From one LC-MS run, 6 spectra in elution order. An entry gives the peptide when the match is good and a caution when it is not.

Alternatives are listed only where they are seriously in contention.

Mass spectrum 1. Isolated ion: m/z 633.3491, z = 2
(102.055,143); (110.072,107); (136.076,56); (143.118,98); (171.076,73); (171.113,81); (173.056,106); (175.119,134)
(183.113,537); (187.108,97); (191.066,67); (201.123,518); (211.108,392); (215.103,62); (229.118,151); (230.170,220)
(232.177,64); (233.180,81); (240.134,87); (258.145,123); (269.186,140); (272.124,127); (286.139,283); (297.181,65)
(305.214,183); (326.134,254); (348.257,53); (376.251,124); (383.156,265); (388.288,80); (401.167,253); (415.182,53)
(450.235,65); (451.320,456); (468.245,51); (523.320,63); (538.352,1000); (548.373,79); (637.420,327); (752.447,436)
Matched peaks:
a1	102.055
internal GL-CO	143.118
internal GL	171.113
internal DG	173.056
internal VS	187.108
a2	201.123
b2-H2O	211.108
internal VD	215.103
b2	229.118
internal VDG	272.124
internal DGL	286.139
cleaved tag	305.214
b3-H2O	326.134
b4-H2O	383.156
b4	401.167
y1	451.320
y2	538.352
y3	637.420
y4	752.447
Interpretation: EVDGLDVSK[TMTpro], 99%

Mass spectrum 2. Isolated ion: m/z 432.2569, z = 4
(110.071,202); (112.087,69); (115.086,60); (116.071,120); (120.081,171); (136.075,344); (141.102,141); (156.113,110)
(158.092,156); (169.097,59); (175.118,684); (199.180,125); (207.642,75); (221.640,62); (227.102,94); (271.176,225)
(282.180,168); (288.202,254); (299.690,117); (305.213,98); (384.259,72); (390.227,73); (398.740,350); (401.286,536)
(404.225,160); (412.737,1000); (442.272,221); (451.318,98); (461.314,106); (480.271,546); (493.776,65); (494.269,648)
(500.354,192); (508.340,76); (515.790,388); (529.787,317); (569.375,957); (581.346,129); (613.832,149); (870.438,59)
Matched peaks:
immonium H	110.071
immonium R-NH3	112.087
immonium Y	136.075
internal VS[Dehydrated]-CO	141.102
y1-NH3	158.092
internal VS[Dehydrated]	169.097
y1	175.118
internal PE	227.102
y2-NH3	271.176
internal S[Dehydrated]VL	282.180
y2	288.202
b2 2+	299.690
cleaved tag	305.213
y3-NH3	384.259
y3	401.286
b4-NH3 2+	404.225
b4 2+	412.737
b1	461.314
b10 3+	480.271
b5 2+	494.269
y4	500.354
b6 2+	529.787
y5	569.375
b2-NH3	581.346
b8 2+	613.832
Interpretation: [TMTpro]-RHPEYAVS[Dehydrated]VLLR, 90%

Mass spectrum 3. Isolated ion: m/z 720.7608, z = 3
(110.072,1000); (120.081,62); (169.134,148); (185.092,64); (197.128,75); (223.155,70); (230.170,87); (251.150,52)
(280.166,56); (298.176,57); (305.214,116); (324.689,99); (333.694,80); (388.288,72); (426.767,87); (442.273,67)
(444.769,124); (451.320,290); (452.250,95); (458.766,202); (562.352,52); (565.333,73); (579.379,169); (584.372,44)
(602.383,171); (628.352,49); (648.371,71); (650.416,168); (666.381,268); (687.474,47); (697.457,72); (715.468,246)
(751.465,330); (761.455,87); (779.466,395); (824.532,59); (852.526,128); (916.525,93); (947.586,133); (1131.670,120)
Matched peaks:
immonium H	110.072
internal PV-CO	169.134
internal PS	185.092
internal PV	197.128
internal IH-CO	223.155
internal IH	251.150
internal LPS-H2O	280.166
internal LPS	298.176
cleaved tag	305.214
y1	451.320
b1	452.250
b5 2+	458.766
y2-NH3	562.352
b2	565.333
y2	579.379
b3-CH4SO	602.383
b3-H2O	648.371
y3	650.416
b3	666.381
b4-CH4SO	715.468
y4	751.465
b4-H2O	761.455
b4	779.466
b5-CH4SO	852.526
b5	916.525
y6	947.586
y8	1131.670
Interpretation: [TMTpro]-M[Oxidation]ITIHLPSPVTAQK[TMTpro], 99%

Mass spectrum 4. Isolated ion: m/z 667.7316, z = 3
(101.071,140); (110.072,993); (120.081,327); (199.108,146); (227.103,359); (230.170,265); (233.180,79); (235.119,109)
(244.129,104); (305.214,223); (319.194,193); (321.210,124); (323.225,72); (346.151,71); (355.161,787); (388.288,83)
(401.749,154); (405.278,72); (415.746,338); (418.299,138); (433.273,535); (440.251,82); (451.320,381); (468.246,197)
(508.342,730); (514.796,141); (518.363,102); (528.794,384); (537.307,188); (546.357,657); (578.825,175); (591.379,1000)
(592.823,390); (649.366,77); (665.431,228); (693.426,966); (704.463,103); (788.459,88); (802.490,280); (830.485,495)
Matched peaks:
immonium Q	101.071
immonium H	110.072
immonium F	120.081
internal PE-CO	199.108
internal PE	227.103
internal HP	235.119
cleaved tag	305.214
internal PEQ	355.161
a1	405.278
b4 2+	415.746
b1	433.273
y1	451.320
internal PEQL	468.246
y2	508.342
a2	518.363
b6 2+	528.794
b2	546.357
y3	591.379
b7 2+	592.823
b8 2+	649.366
a3	665.431
b3	693.426
y4	704.463
a4	802.490
b4	830.485
Interpretation: [TMTpro]-QLFHPEQLIT[Dehydrated]GK[TMTpro], 70%; or [TMTpro]-QIFHPEQLIT[Dehydrated]GK[TMTpro], 15%

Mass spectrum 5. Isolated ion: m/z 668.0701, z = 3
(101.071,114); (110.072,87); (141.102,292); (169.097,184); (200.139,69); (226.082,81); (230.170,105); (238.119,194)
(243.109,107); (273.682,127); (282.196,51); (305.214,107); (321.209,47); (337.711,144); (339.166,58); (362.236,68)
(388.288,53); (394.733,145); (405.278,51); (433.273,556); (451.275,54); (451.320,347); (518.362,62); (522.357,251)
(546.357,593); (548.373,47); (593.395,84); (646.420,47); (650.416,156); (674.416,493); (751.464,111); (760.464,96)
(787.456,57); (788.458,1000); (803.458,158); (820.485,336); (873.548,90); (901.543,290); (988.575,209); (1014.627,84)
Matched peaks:
immonium Q	101.071
internal PA-CO	141.102
internal PA	169.097
internal PAS[Dehydrated]	238.119
internal QN	243.109
cleaved tag	305.214
internal PAS[Dehydrated]T	339.166
b1	362.236
a2	405.278
b2	433.273
y1	451.320
a3	518.362
y2	522.357
b3	546.357
y3	593.395
a4	646.420
y4	650.416
b4	674.416
y5	751.464
a5	760.464
b5	788.458
y6-NH3	803.458
y6	820.485
a6	873.548
b6	901.543
y8	988.575
b7	1014.627
Interpretation: [TMTpro]-GALQNIIPAS[Dehydrated]TGAAK[TMTpro], 85%; or anything else, 15%

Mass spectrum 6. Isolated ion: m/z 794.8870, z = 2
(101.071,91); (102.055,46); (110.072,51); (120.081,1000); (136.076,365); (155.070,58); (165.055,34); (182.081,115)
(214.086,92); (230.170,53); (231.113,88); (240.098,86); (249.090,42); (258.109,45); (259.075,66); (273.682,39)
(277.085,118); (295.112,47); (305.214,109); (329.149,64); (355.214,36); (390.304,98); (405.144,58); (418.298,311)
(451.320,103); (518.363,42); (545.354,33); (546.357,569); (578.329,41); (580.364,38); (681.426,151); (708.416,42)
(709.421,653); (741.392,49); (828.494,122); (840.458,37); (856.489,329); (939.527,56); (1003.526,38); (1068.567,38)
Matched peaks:
immonium Q	101.071
immonium E	102.055
immonium F	120.081
immonium Y	136.076
y1	182.081
internal EQ-H2O	240.098
internal M[Oxidation]E-CO	249.090
internal EQ	258.109
internal M[Oxidation]E-H2O	259.075
internal M[Oxidation]E	277.085
internal FM[Oxidation]	295.112
cleaved tag	305.214
y2	329.149
a1	390.304
internal M[Oxidation]EQ	405.144
b1	418.298
a2	518.363
b2	546.357
a3	681.426
b3	709.421
a4	828.494
b4	856.489
b5-CH4SO	939.527
b5	1003.526
b6-CH4SO	1068.567
Interpretation: [TMTpro]-LQYFM[Oxidation]EQFY, 99%

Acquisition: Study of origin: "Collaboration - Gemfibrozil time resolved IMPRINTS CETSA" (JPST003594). Organism of origin: Homo sapiens. Time-resolved IMPRINTS-CETSA (thermal shift proteomics) study of PC3 prostate cancer cells treated with 1 mM gemfibrozil, to find proteins whose thermal stability changes over time after treatment. DMSO control and four treatment times (30 min, 2 h, 6 h, 12 h) in three biological replicates were TMT16-multiplexed per heating temperature and fractionated before LC-MS. Sample details: strain: PC3; fraction: 18. Proteolysis was carried out with trypsin. Recorded with HCD fragmentation (instrument: Q Exactive).